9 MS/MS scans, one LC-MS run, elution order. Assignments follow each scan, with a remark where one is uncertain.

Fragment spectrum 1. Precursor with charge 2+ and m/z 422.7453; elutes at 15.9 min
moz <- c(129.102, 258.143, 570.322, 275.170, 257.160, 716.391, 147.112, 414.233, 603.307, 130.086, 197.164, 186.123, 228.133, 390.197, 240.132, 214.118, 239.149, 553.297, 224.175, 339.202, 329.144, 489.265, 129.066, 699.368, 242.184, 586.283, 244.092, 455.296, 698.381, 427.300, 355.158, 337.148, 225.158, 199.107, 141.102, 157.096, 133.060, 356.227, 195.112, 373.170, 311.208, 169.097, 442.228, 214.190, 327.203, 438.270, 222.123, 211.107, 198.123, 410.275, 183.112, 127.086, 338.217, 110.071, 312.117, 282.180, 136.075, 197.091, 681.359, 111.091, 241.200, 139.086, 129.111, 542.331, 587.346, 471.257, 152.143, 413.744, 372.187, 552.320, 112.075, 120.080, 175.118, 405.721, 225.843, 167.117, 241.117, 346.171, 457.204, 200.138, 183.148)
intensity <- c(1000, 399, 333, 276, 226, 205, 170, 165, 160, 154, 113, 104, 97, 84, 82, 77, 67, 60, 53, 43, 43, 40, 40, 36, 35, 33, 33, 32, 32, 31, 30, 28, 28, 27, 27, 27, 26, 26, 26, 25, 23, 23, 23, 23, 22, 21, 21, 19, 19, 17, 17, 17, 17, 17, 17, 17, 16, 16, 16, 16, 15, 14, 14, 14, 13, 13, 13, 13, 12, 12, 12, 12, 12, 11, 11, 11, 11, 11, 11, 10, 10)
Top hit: KLNVDQK
Conf.: firm
Bonds covered: 6 of 6 | Residues the ladder does not order: none
Ion assignments: {"129.102": "y1-H2O", "130.086": "y1-NH3", "147.112": "y1", "186.123": "int(NV-CO)", "200.138": "int(LN-CO)", "214.118": "int(NV)", "214.190": "a2", "224.175": "b2-H2O", "225.158": "b2-NH3", "228.133": "int(LN)", "242.184": "b2", "244.092": "int(DQ)", "257.160": "y2-H2O", "258.143": "y2-NH3", "275.170": "y2", "327.203": "int(LNV)", "329.144": "int(NVD)", "338.217": "b3-H2O", "339.202": "b3-NH3", "356.227": "b3", "372.187": "y3-H2O", "373.170": "y3-NH3", "390.197": "y3", "413.744": "parent-H2O^2", "414.233": "parent-NH3^2", "427.300": "a4", "438.270": "b4-NH3", "442.228": "int(LNVD)", "455.296": "b4", "457.204": "int(NVDQ)", "471.257": "y4-H2O", "489.265": "y4", "542.331": "a5", "553.297": "b5-NH3", "570.322": "b5", "586.283": "y5-NH3", "603.307": "y5", "681.359": "b6-NH3", "698.381": "b6", "699.368": "y6-NH3", "716.391": "y6"}

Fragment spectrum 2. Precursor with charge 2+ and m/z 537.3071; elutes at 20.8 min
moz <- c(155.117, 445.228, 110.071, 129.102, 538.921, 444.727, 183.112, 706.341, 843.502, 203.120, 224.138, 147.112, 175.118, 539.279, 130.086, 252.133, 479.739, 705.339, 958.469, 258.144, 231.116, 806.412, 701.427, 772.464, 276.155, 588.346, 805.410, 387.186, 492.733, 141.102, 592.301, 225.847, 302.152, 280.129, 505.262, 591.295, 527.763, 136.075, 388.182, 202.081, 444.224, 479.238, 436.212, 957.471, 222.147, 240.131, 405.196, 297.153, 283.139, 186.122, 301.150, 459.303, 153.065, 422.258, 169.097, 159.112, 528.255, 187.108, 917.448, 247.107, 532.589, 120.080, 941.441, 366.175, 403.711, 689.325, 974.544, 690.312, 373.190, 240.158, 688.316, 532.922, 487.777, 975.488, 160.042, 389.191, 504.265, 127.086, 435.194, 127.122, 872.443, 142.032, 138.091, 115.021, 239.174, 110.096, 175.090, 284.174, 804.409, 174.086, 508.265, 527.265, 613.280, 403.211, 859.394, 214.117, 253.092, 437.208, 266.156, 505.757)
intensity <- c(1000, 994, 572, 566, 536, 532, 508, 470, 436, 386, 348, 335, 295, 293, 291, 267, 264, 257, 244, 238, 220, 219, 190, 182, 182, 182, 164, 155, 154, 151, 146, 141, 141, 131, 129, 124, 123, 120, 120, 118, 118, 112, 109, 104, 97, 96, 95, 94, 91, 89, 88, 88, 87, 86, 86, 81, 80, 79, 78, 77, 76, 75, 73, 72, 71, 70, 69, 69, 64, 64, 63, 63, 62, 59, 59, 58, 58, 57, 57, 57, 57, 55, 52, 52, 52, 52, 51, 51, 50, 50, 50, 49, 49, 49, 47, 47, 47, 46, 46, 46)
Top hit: VMAAIEK[Carbamidomethyl]VR
Conf.: tentative
Ion assignments: {"175.118": "y1", "203.120": "a2", "231.116": "b2", "302.152": "b3", "373.190": "b4", "422.258": "y7^2", "459.303": "y3", "487.777": "y8^2", "588.346": "y4", "701.427": "y5", "772.464": "y6", "843.502": "y7", "974.544": "y8"}

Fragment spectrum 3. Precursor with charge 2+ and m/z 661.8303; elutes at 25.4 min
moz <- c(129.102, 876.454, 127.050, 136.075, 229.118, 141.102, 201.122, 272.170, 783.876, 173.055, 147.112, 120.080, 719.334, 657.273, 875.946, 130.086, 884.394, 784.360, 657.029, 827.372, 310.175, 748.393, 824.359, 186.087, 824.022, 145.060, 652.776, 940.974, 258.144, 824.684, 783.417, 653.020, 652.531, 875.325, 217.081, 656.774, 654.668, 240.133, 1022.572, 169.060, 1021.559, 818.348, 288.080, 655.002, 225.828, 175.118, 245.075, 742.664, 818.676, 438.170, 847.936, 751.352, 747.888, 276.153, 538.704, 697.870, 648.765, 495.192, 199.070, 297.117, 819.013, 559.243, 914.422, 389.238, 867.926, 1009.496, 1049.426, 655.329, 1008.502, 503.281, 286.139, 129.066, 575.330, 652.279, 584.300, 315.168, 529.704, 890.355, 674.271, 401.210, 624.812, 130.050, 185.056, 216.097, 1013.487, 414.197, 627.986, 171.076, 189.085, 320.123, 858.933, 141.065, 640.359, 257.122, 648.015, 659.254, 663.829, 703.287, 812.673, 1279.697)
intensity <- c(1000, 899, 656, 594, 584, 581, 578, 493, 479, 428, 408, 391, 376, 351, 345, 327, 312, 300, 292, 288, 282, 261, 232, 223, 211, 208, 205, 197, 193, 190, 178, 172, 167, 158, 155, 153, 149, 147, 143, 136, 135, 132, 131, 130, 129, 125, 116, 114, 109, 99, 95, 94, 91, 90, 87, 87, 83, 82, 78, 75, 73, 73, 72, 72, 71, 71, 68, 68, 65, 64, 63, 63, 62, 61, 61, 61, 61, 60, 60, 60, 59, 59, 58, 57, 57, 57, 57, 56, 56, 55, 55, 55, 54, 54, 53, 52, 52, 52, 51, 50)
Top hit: KE[Carbamidomethyl]SYSVYVYK
Conf.: speculative
Competing matches: K[Carbamidomethyl]ESYSVYVYK, speculative
The site of the modification is ambiguous.
Ion assignments (best match): {"129.102": "y1-H2O", "130.086": "y1-NH3", "136.075": "Y immonium", "147.112": "y1", "310.175": "y2", "315.168": "b2", "751.352": "b6", "914.422": "b7", "1008.502": "y8", "1013.487": "b8"}

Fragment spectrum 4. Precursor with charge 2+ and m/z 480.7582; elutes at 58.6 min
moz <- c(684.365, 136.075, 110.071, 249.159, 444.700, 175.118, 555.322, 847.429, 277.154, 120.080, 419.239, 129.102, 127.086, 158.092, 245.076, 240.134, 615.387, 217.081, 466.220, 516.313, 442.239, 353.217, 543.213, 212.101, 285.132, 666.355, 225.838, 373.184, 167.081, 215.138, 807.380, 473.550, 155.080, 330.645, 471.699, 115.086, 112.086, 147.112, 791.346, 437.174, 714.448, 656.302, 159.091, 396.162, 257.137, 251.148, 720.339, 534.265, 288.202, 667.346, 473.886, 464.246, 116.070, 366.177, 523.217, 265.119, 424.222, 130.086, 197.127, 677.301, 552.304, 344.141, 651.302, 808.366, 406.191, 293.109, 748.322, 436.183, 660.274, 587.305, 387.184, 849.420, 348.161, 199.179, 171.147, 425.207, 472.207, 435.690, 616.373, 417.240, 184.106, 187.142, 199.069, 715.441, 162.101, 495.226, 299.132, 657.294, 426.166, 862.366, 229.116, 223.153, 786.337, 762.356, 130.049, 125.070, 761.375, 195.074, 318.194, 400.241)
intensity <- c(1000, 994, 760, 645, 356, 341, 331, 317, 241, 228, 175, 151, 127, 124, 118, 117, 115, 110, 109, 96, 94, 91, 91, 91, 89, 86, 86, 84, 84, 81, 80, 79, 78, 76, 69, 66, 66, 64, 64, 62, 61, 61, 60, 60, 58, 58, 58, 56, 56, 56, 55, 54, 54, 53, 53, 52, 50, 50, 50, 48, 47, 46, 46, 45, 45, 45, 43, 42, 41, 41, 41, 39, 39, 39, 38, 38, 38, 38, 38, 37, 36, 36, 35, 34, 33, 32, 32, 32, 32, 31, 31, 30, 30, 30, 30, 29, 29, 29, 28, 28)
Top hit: LYELD[Dehydrated]GLR
Conf.: good
Bonds covered: 6 of 7 | Protein match: Ubiquitin carboxyl-terminal hydrolase isozyme L5 (UCHL5, Q9Y5K5) | Residues the ladder does not order: D5-G6
Ion assignments: {"112.086": "R-NH3 immonium", "136.075": "Y immonium", "158.092": "y1-NH3", "175.118": "y1", "249.159": "a2", "277.154": "b2", "288.202": "y2", "424.222": "y7^2", "442.239": "y4", "555.322": "y5", "666.355": "y6-H2O", "684.365": "y6", "847.429": "y7"}

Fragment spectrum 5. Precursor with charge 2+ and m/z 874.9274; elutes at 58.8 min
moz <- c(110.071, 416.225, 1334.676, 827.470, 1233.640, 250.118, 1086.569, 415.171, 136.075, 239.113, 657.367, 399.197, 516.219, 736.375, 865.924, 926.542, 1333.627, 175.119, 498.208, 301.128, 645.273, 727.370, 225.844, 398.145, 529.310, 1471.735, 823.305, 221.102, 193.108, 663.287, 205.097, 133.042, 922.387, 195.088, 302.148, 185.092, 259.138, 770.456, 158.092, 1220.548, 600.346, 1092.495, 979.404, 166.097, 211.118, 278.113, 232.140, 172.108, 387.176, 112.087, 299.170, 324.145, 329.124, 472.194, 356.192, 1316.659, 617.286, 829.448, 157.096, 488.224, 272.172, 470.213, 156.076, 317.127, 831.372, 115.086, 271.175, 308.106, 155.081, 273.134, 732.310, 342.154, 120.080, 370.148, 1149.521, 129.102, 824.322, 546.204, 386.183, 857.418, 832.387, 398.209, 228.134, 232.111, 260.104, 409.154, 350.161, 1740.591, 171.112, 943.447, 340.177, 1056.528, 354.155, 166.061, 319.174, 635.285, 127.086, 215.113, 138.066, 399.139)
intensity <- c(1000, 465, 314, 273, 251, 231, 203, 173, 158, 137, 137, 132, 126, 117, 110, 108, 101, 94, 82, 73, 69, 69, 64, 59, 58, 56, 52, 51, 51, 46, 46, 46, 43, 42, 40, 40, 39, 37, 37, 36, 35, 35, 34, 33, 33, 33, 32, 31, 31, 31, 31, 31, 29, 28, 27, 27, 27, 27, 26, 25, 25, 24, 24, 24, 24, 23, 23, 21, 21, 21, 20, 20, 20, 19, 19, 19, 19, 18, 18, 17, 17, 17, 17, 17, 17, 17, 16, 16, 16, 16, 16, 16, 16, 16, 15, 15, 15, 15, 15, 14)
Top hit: [Carbamidomethyl]-GYHTFC[Carbamidomethyl]VGLGAIPSGR
Conf.: fair
Ion assignments: {"110.071": "H immonium", "112.087": "R-NH3 immonium", "120.080": "F immonium", "129.102": "int(VG-CO)", "133.042": "C(cam) immonium", "136.075": "Y immonium", "157.096": "int(VG)", "158.092": "y1-NH3", "171.112": "int(GL)", "175.119": "y1", "185.092": "int(PS)", "211.118": "int(HT-CO)", "215.113": "y2-NH3", "221.102": "int(HT-H2O)", "228.134": "int(GLG)", "232.140": "y2", "239.113": "int(HT)", "250.118": "a2", "260.104": "b2-H2O", "273.134": "int(YH-CO)", "278.113": "b2", "299.170": "int(GLGA)", "301.128": "int(YH)", "302.148": "y3-NH3", "308.106": "int(FC[Carbamidomethyl])", "317.127": "int(C[Carbamidomethyl]VG)", "319.174": "y3", "386.183": "int(HTF)", "387.176": "a3", "398.209": "y4-H2O", "399.197": "y4-NH3", "409.154": "int(TFC[Carbamidomethyl])", "415.171": "b3", "416.225": "y4", "488.224": "a4", "498.208": "b4-H2O", "516.219": "b4", "529.310": "y5", "600.346": "y6", "645.273": "b5-H2O", "657.367": "y7", "663.287": "b5", "727.370": "y14-H2O^2", "736.375": "y14^2", "770.456": "y8", "827.470": "y9", "865.924": "parent-H2O^2", "922.387": "b7", "926.542": "y10", "979.404": "b8", "1086.569": "y11", "1092.495": "b9", "1149.521": "b10", "1220.548": "b11", "1233.640": "y12", "1333.627": "b12", "1334.676": "y13", "1471.735": "y14"}

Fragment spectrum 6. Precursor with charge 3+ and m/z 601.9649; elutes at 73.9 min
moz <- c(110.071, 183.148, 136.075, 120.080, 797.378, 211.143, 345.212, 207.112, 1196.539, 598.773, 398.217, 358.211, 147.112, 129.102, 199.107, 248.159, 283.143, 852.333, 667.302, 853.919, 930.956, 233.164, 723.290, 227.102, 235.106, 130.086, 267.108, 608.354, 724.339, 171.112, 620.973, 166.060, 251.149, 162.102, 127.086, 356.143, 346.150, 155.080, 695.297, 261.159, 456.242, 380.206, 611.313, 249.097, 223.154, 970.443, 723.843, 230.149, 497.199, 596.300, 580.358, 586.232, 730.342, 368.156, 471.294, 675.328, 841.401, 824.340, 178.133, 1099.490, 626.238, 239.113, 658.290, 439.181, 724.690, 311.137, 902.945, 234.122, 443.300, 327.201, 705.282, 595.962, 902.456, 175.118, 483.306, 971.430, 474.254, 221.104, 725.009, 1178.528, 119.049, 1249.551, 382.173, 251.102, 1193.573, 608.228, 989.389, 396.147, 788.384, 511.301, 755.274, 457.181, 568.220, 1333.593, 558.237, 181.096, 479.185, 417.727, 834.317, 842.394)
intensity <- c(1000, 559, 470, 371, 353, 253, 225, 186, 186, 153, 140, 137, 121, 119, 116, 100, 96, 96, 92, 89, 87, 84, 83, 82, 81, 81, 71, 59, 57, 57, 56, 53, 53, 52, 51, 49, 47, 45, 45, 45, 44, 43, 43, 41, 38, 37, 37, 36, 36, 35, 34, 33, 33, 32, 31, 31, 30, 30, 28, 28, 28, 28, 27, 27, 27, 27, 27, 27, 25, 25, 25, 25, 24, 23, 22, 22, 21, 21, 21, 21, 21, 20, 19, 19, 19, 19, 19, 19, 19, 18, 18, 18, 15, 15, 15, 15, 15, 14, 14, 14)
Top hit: PIFIHPEETEHEPTK
Conf.: firm
Bonds covered: 13 of 14 | Protein match: Protein polybromo-1 (PBRM1, Q86U86) | Residues the ladder does not order: T9-E10
Ion assignments: {"110.071": "H immonium", "120.080": "F immonium", "129.102": "y1-H2O", "130.086": "y1-NH3", "147.112": "y1", "171.112": "int(PT-CO)", "181.096": "int(PT-H2O)", "183.148": "a2", "199.107": "int(PT)", "211.143": "b2", "223.154": "int(IH-CO)", "227.102": "int(PE)", "230.149": "y2-H2O", "233.164": "int(IF-CO)", "239.113": "int(EH-CO)", "248.159": "y2", "249.097": "int(EH-H2O)", "251.149": "int(IH)", "261.159": "int(IF)", "267.108": "int(EH)", "327.201": "y3-H2O", "345.212": "y3", "356.143": "int(PEE)", "358.211": "b3", "368.156": "int(TEH)", "396.147": "int(EHE)", "398.217": "int(FIH)", "417.727": "b7^2", "443.300": "a4", "456.242": "y4-H2O", "471.294": "b4", "474.254": "y4", "497.199": "int(ETEH)", "511.301": "int(IFIH)", "580.358": "a5", "586.232": "int(PEETE)", "595.962": "parent-H2O^3", "596.300": "parent-H2O^3+i", "598.773": "y10^2", "608.354": "b5", "611.313": "y5", "658.290": "y11-H2O^2", "667.302": "y11^2", "723.290": "int(PEETEH)", "723.843": "y12^2", "724.339": "y12^2+i", "730.342": "b12^2", "797.378": "y13^2", "841.401": "y7", "853.919": "y14^2", "970.443": "y8", "1099.490": "y9", "1178.528": "y10-H2O", "1193.573": "b10", "1196.539": "y10", "1333.593": "y11"}

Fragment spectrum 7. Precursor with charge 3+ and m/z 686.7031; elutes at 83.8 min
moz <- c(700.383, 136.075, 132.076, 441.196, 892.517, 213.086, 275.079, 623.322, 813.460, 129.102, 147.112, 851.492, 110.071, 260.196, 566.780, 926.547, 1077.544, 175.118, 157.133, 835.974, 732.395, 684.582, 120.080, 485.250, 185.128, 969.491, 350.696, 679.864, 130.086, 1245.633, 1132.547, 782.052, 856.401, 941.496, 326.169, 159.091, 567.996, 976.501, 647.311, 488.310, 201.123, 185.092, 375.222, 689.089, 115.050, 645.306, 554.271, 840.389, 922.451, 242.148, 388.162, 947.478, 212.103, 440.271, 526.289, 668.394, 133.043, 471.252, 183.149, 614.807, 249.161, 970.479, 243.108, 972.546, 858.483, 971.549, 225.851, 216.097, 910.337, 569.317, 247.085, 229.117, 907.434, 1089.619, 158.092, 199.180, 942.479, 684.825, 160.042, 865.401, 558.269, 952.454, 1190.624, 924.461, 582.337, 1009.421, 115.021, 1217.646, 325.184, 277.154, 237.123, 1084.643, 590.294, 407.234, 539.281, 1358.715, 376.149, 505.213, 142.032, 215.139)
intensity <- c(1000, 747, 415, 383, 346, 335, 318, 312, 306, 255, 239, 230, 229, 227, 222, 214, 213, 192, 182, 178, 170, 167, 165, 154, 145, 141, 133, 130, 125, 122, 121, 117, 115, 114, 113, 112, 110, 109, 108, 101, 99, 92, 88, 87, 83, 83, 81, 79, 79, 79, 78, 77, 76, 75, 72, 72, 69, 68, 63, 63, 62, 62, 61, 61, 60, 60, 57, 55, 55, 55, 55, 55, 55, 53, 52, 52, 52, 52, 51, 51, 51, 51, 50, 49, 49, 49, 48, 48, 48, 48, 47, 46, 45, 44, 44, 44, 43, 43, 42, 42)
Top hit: NC[Carbamidomethyl]LTRPNIYLIPDIDLK
Conf.: firm
Bonds covered: 13 of 16 | Protein match: SWI/SNF complex subunit SMARCC1 (SMARCC1, Q92922) | Residues the ladder does not order: T4-R5, P6-N7, P12-D13
Ion assignments: {"129.102": "y1-H2O", "130.086": "y1-NH3", "133.043": "C(cam) immonium", "136.075": "Y immonium", "147.112": "y1", "185.092": "int(PD-CO)", "201.123": "int(DI-CO)", "212.103": "int(PN)", "213.086": "int(PD)", "215.139": "int(LT)", "229.117": "int(DI)", "247.085": "a2", "249.161": "int(IY-CO)", "260.196": "y2", "275.079": "b2", "277.154": "int(IY)", "325.184": "int(PNI)", "326.169": "int(IPD)", "350.696": "y6^2", "375.222": "y3", "388.162": "b3", "407.234": "y7^2", "441.196": "int(PDID)", "485.250": "b8^2", "488.310": "y4", "558.269": "b9-NH3^2", "566.780": "b9^2", "614.807": "b10-NH3^2", "623.322": "b10^2", "645.306": "b5", "679.864": "b11^2", "700.383": "y6", "813.460": "y7", "835.974": "y14^2", "856.401": "b7", "892.517": "y15^2", "926.547": "y8", "941.496": "a8", "952.454": "b8-NH3", "969.491": "b8", "972.546": "y16^2", "1089.619": "y9", "1132.547": "b9", "1217.646": "a10", "1245.633": "b10", "1358.715": "b11"}

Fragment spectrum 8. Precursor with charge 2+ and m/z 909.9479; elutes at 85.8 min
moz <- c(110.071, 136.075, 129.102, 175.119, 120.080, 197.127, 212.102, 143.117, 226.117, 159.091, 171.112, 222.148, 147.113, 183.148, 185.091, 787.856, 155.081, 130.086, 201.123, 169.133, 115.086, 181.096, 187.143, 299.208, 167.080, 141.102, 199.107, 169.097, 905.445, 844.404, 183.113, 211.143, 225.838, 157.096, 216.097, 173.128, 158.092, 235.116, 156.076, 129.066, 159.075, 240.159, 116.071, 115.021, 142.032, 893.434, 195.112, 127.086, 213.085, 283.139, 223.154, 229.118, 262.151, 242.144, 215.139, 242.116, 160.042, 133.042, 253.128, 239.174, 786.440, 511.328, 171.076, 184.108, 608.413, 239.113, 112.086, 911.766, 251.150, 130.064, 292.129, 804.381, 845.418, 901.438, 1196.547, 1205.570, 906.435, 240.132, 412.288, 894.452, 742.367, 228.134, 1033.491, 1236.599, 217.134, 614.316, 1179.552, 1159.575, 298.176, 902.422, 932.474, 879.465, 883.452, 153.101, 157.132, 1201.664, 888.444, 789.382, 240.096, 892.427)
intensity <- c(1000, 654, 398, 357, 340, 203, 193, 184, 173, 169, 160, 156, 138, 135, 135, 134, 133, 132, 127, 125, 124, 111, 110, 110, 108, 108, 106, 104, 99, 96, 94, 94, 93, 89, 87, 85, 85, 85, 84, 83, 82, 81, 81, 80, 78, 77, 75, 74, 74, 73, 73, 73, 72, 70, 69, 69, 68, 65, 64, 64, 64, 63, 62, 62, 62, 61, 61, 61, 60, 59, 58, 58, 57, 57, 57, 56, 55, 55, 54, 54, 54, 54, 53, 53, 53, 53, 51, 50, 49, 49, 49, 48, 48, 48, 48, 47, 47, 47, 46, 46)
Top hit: DKELQQYQYYSAGLL
Conf.: fair
Ion assignments: {"136.075": "Y immonium", "226.117": "b2-H2O", "614.316": "b5", "742.367": "b6", "787.856": "b13^2", "844.404": "b14^2", "901.438": "parent-NH3^2", "905.445": "b7", "1033.491": "b8", "1179.552": "b9-NH3", "1196.547": "b9", "1205.570": "y10"}

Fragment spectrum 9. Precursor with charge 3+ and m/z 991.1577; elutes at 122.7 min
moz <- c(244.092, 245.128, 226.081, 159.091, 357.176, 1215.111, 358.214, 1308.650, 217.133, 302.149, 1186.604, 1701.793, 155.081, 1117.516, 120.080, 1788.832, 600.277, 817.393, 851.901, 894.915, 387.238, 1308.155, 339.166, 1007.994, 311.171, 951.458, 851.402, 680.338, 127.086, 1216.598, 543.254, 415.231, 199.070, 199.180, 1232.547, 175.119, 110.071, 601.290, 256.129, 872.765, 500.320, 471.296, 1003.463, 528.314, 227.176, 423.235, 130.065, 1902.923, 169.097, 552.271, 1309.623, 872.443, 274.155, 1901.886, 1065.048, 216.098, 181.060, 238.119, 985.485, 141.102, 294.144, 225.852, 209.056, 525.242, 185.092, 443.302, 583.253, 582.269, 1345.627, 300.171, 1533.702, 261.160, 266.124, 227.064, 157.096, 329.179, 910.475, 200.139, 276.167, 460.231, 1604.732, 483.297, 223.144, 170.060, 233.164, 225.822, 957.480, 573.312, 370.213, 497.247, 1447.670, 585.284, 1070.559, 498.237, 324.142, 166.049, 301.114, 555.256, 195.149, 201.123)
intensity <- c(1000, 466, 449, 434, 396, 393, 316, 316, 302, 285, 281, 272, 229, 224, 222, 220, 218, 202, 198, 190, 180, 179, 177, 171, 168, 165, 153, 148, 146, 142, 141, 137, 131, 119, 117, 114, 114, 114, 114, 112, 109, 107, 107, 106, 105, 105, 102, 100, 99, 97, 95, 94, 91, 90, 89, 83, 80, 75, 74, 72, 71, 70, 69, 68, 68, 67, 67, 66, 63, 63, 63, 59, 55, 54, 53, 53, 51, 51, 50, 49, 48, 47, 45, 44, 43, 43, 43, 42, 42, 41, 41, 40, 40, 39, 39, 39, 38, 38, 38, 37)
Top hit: ENIWGPFLIISPASTLN[Deamidated]NWHQEFTR
Conf.: firm
Bonds covered: 20 of 24 | Protein match: Chromatin-remodeling ATPase INO80 (INO80, Q9ULG1) | Residues the ladder does not order: E1-N2, P6-L8, S14-T15
Ion assignments: {"110.071": "H immonium", "120.080": "F immonium", "127.086": "int(GP-CO)", "141.102": "int(PA-CO)", "155.081": "int(GP)", "157.096": "int(SP-CO)", "159.091": "W immonium", "169.097": "int(PA)", "175.119": "y1", "185.092": "int(SP)", "199.180": "int(LI-CO)", "201.123": "int(IS)", "216.098": "a2", "217.133": "int(PF-CO)", "226.081": "b2-H2O", "227.064": "b2-NH3", "227.176": "int(LI)", "233.164": "int(FL-CO)", "238.119": "int(SPA-H2O)", "244.092": "b2", "245.128": "int(PF)", "256.129": "int(SPA)", "261.160": "int(FL)", "266.124": "int(HQ)", "276.167": "y2", "300.171": "int(IW)", "302.149": "int(GPF)", "324.142": "int(WH)", "329.179": "a3", "339.166": "b3-H2O", "357.176": "b3", "358.214": "int(PFL)", "415.231": "int(GPFL)", "423.235": "y3", "471.296": "int(PFLI)", "525.242": "b4-H2O", "543.254": "b4", "552.271": "y4", "582.269": "b5-H2O", "583.253": "b5-NH3", "585.284": "int(PASTLN[Deamidated])", "600.277": "b5", "680.338": "y5", "817.393": "y6", "851.402": "y14^2", "851.901": "y14^2+i", "872.443": "y22^3", "894.915": "y15^2", "951.458": "y16^2", "957.480": "b8", "985.485": "parent-NH3^3", "1003.463": "y7", "1007.994": "y17^2", "1070.559": "b9", "1117.516": "y8", "1186.604": "y20^2", "1215.111": "y21^2", "1232.547": "y9", "1308.155": "y22^2", "1308.650": "y22^2+i", "1345.627": "y10", "1533.702": "y12", "1604.732": "y13", "1701.793": "y14", "1788.832": "y15", "1901.886": "y16"}

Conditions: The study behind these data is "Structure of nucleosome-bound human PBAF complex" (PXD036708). organism=Homo sapiens. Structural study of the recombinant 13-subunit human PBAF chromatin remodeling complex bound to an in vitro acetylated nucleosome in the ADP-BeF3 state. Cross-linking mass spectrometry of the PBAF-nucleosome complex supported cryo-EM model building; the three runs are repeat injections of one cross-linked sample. Sample details: strain: Expi293F; material: purified recombinant PBAF complex bound to acetylated nucleosome; treatment: DSS cross-linking with ADP-BeF3. Proteolysis: trypsin. Which instrument and fragmentation? Q Exactive and HCD.